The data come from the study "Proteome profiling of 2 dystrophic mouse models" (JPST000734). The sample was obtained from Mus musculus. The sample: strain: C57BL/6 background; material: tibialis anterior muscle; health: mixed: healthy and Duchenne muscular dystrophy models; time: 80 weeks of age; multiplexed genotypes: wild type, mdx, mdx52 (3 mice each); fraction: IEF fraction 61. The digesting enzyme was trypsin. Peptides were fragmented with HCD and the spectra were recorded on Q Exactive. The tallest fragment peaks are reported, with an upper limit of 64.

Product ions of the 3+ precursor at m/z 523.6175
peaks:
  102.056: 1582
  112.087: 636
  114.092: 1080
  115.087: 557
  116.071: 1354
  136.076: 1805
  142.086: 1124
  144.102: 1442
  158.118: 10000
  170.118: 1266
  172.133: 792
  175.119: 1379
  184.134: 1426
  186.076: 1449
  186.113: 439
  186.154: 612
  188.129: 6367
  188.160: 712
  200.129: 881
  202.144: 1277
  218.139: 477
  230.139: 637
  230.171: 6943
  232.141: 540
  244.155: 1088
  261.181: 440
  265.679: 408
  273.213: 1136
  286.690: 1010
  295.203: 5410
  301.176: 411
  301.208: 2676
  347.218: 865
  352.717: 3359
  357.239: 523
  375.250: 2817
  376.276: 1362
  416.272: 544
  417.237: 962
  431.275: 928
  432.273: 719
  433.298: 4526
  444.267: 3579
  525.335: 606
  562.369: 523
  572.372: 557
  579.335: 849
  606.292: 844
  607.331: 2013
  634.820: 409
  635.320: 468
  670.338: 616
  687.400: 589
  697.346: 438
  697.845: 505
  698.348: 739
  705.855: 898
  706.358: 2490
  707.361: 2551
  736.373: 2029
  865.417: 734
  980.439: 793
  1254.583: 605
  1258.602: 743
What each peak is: E immonium = 102.056, R-NH3 immonium = 112.087, Y immonium = 136.076, intact tag = 230.171, a1 = 273.213, y3-NH3 2+ = 286.690, y3 2+ = 295.203, b1 = 301.208, y4 2+ = 352.717, y1 = 376.276, a2 = 416.272, y5 2+ = 417.237, y2 = 433.298, b2 = 444.267, y3-NH3 = 572.372, a3 = 579.335, b3 = 607.331, y8 2+ = 634.820, y8 2+ isotope = 635.320, y4-NH3 = 687.400, b4 = 736.373, b5 = 865.417, b6 = 980.439
Best match: [TMT6plex]-AE[Methyl]YEEDRGK[TMT6plex]
Confidence in the match: probable
Elemental formula: C62[13C]8H111N15[15N]2O23
Matched intensity: 45%
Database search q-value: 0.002
Source protein: Nebulin (Neb, A0A571BF58)
Location: 455-463
Organism: Mus musculus
Order not shown by the fragments: none